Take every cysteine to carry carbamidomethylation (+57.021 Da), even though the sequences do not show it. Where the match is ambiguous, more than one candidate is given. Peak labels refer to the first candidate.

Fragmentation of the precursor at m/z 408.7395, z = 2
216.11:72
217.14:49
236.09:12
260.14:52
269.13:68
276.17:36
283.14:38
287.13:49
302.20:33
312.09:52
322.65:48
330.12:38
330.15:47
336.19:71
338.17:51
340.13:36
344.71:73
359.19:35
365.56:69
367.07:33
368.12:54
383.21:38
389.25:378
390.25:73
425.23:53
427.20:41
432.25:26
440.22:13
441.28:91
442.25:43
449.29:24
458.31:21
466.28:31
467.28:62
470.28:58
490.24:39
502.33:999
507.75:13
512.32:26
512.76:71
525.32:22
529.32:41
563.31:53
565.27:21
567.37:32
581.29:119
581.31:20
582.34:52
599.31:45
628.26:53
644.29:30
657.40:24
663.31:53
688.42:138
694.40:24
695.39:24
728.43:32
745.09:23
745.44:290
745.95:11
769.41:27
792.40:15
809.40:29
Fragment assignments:
* 276.17 = y2
* 389.25 = y3
* 502.33 = y4
* 688.42 = y5
* 344.71 = y5 2+
* 745.44 = y6
* 728.43 = y6-NH3
* 470.28 = internal GWIL
Candidate: AGWILTR (confidence 99%)
Mods: none | Calculated monoisotopic mass: 815.4654 Da | Precursor mass error: -1.1 ppm | Intensity explained: 47% | Backbone bonds with an ion: 5 of 6 | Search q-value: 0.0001 | Species: Brucella abortus | Measured neutral mass: 815.464 Da

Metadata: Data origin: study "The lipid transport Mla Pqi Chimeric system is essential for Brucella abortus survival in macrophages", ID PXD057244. The sample material stems from Brucella abortus. Sample details: material: cell lysate; extract: Strep-tag affinity pull-down of MpcA (MagStrep XT beads). Enzyme used for proteolysis: trypsin. The instrument in this experiment was timsTOF Pro.